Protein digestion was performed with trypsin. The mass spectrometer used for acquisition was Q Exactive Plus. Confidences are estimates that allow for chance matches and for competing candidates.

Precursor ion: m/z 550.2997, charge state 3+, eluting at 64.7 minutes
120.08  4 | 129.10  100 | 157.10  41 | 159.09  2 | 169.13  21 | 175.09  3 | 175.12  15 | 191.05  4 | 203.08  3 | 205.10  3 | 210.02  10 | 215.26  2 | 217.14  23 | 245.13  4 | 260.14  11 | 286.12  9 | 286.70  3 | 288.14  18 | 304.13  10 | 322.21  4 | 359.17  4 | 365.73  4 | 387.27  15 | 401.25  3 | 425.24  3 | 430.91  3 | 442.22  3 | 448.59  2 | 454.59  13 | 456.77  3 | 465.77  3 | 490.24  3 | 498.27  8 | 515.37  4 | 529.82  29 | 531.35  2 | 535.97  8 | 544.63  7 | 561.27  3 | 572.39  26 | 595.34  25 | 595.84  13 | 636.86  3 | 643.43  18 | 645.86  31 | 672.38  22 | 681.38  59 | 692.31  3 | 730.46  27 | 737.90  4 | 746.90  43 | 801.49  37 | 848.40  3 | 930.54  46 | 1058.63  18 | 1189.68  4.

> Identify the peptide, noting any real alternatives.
{"[Carbamyl]-LMATMKEASAGKLVR": "highly likely, 90%"}

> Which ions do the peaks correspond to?
129.10: a1+
157.10: b1+
175.09: int. MA-CO
175.12: y1+
203.08: int. MA
260.14: a2+
286.12: int. MAT-H2O
286.70: y5++
288.14: b2+
304.13: int. MAT
322.21: y6++
359.17: b3+
365.73: y7++
387.27: y3+
401.25: y8++
430.91: y12+++
442.22: b4-H2O+
454.59: y13+++
456.77: y9-H2O++
465.77: y9++
498.27: y14+++
515.37: y4+
529.82: y10++
544.63: precursor-NH3+++
572.39: y5+
595.34: y11++
636.86: y12-H2O++
643.43: y6+
645.86: y12++
672.38: y13-H2O++
681.38: y13++
730.46: y7+
737.90: b14++
746.90: y14++
801.49: y8+
848.40: b7+
930.54: y9+
1058.63: y10+
1189.68: y11+